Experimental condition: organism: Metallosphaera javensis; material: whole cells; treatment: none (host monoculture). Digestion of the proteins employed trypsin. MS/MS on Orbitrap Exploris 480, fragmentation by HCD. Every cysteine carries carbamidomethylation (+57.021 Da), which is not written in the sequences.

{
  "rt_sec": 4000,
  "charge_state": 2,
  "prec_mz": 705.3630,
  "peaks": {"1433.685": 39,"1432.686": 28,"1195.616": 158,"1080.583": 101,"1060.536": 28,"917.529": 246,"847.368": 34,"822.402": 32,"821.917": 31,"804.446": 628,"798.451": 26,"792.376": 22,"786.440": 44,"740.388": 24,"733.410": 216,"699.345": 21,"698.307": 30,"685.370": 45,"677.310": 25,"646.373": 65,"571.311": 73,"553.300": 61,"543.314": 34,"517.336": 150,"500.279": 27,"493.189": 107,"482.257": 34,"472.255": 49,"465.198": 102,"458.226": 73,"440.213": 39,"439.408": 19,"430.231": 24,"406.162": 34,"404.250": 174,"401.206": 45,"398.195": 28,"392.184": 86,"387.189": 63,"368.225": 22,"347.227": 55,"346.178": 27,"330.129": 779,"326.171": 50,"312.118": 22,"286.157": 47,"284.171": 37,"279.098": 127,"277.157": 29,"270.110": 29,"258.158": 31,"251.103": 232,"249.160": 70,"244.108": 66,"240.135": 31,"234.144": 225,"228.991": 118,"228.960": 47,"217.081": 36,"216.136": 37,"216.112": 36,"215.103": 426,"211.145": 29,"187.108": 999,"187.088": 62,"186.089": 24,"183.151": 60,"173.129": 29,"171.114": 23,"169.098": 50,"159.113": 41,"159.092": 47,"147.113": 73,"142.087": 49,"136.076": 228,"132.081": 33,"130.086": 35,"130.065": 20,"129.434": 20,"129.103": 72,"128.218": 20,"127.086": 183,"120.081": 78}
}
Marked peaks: {"y1-H2O": 129.10, "y1-NH3": 130.09, "imm Y": 136.08, "y1": 147.11, "internal-LG": 171.11, "a2": 187.11, "b2": 215.10, "y2-H2O": 216.14, "internal-SE": 217.08, "y2": 234.14, "internal-DY-CO": 251.10, "internal-DY": 279.10, "b3-H2O": 312.12, "b3": 330.13, "y3": 347.23, "internal-SELG": 387.19, "internal-DYI": 392.18, "internal-IASE": 401.21, "y4": 404.25, "a4": 465.20, "b4": 493.19, "y5": 517.34, "y6": 646.37, "b6": 677.31, "y7": 733.41, "y8-H2O": 786.44, "y8": 804.45, "y9": 917.53, "y10": 1080.58, "y11": 1195.62}
Possible peptides:
1. DVDYIASELGISK	0.99
Elemental formula: C62H100N14O23
Explained intensity: 71%
Cleavages seen: 11 of 12
Neutral mass: 1408.711 Da